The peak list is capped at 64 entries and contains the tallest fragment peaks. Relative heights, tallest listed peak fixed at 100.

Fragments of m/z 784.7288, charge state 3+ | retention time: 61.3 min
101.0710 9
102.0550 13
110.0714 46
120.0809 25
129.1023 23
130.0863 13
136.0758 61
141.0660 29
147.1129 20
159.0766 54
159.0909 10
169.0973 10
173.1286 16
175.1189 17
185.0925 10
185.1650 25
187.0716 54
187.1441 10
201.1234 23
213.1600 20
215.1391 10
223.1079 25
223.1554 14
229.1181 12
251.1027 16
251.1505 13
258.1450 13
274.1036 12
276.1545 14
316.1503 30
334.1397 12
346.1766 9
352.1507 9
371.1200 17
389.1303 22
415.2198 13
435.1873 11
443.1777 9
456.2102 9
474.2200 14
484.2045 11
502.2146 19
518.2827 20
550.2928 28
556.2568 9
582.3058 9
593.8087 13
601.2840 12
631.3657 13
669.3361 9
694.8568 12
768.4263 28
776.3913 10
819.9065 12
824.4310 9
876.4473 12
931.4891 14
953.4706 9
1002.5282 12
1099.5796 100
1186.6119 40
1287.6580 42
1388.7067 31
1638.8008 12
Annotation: imm(E) (102.0550); imm(H) (110.0714); y1-H2O (129.1023); y1-NH3 (130.0863); imm(Y) (136.0758); y1 (147.1129); a2 (159.0766); internal PA (169.0973); internal LS-CO (173.1286); internal SP (185.0925); internal LV-CO (185.1650); b2 (187.0716); internal LS (201.1234); internal LV (213.1600); internal SY-CO (223.1079); internal HI-CO (223.1554); internal DL (229.1181); internal SY (251.1027); internal HI (251.1505); y2-H2O (258.1450); b3 (274.1036); y2 (276.1545); internal SDL (316.1503); internal SYT-H2O (334.1397); internal SYT (352.1507); b4-H2O (371.1200); b4 (389.1303); internal SDLV (415.2198); a5 (474.2200); b5-H2O (484.2045); b5 (502.2146); y4 (518.2827); y9^2+ (550.2928); internal PAYHI (582.3058); y10^2+ (593.8087); b6 (601.2840); y5 (631.3657); y12^2+ (694.8568); y6 (768.4263); y13^2+ (776.3913); y14^2+ (819.9065); y15^2+ (876.4473); y7 (931.4891); y8 (1002.5282); y9 (1099.5796); y10 (1186.6119); y11 (1287.6580); y12 (1388.7067); y14 (1638.8008)
Likeliest peptide: GESDLVLSYTTSPAYHILEEK
Confidence: leaning, 75%
Other possibilities: GESDLVLSYTTSPAYHIIEEK - doubtful, 25%
Observed mass: 2351.165 Da

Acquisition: For digestion, trypsin was used. Fragmentation technique: HCD.